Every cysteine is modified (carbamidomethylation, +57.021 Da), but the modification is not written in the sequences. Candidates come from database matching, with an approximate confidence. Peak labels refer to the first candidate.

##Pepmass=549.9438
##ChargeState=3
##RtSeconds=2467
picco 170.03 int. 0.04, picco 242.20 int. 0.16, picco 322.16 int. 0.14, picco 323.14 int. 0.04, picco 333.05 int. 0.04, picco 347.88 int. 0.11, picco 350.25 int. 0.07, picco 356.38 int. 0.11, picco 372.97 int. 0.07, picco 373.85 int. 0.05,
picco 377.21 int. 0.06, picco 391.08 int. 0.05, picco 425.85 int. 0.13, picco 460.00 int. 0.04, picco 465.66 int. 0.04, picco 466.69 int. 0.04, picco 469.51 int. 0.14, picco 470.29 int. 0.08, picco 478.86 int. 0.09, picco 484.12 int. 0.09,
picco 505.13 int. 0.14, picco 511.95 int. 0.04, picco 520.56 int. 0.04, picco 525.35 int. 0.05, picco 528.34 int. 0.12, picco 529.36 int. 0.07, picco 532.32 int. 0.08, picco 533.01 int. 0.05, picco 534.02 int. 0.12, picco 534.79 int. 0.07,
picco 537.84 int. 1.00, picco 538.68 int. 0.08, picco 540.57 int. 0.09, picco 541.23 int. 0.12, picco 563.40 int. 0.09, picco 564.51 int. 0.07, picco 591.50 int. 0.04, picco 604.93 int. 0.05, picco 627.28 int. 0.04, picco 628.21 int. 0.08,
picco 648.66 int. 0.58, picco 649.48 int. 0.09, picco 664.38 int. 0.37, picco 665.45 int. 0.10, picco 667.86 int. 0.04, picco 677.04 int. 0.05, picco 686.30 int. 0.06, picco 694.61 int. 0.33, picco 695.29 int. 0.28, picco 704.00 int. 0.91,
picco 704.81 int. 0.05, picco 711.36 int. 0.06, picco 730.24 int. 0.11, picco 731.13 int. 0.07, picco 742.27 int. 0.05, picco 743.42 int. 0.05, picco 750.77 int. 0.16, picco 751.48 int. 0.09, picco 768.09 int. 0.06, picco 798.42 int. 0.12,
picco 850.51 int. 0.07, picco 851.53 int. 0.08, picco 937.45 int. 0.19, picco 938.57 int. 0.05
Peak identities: y(3) +VMK 377.21, y(4) +W 563.40, y(5) +T 664.38, y(6) +W 850.51, y(6)^2 425.85, y(7) +S 937.45, y(7)^2 469.51, y(8)^2 +E 534.02, y(11)^2 +PNE 704.00, y(12)^2 +K 768.09, b(2) +LK 242.20, b(6) 711.36, b(6)^2 356.38, b(7) +S 798.42, b(12)^2 751.48, b(3)-17 322.16, y(11)-17^2 or y(11)-18^2 695.29, y(5)+i 665.45, y(7)+i 938.57
Interpretation: LKPNEESWTWVMK (confidence 99%)
Elemental formula: C76H114N18O21S
Calculated monoisotopic mass: 1646.8127 Da
Intensity explained: 40%
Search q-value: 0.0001
Protein: ATP synthase subunit p18, mitochondrial (Tb427.05.1710, P0DPG4)
Protein's organism: Trypanosoma brucei
Order not shown by the fragments: P3-E5, V11-M12

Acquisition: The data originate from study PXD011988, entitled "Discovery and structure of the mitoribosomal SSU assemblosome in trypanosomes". The sample was taken from Trypanosoma brucei brucei TREU927. Sample details: strain: TREU927; material: affinity-purified mitoribosomal small subunit assembly intermediate. Enzyme: trypsin. Instrument = LTQ Orbitrap Elite. MS2 resolution: low (0.5 m/z tolerance).